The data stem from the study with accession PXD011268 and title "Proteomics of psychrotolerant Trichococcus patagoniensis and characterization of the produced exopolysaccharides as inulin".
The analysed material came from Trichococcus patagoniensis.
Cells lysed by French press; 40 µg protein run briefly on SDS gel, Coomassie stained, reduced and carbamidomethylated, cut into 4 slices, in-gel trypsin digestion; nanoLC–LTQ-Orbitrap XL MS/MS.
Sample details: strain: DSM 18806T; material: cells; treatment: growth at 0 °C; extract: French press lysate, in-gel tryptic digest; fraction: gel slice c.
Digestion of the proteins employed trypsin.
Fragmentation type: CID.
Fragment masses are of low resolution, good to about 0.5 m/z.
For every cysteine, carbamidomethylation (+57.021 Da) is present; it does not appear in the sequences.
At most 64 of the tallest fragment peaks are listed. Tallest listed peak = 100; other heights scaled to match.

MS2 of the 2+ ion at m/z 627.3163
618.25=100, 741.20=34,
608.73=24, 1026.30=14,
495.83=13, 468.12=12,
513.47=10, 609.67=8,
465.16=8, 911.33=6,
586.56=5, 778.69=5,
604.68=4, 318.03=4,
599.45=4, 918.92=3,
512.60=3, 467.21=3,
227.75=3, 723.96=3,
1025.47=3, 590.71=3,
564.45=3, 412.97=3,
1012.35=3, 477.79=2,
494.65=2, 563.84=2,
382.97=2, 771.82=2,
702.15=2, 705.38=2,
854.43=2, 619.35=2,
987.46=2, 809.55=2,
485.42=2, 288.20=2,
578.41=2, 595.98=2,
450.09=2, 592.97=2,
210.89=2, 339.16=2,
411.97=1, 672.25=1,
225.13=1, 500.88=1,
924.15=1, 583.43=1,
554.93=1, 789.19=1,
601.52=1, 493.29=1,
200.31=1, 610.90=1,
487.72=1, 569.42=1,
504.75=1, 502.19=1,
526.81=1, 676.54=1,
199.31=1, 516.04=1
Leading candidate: QVDGIIYM(ox)GNK
Confidence: 0.99
PTMs: oxidation on M8
Calculated mass: 1252.6122 Da
Explained intensity: 52%
Taxon: Trichococcus patagoniensis
Neutral mass: 1252.618 Da
Order not shown by the fragments: Q1-V2, G4-I5, I6-Y7, G9-K11
Peak identities: [(318.03, "y3"), (465.16, "y4"), (741.20, "y6"), (911.33, "y8"), (1026.30, "y9"), (382.97, "b4-NH3"), (513.47, "y9++ or b5"), (618.25, "precursor-H2O++")]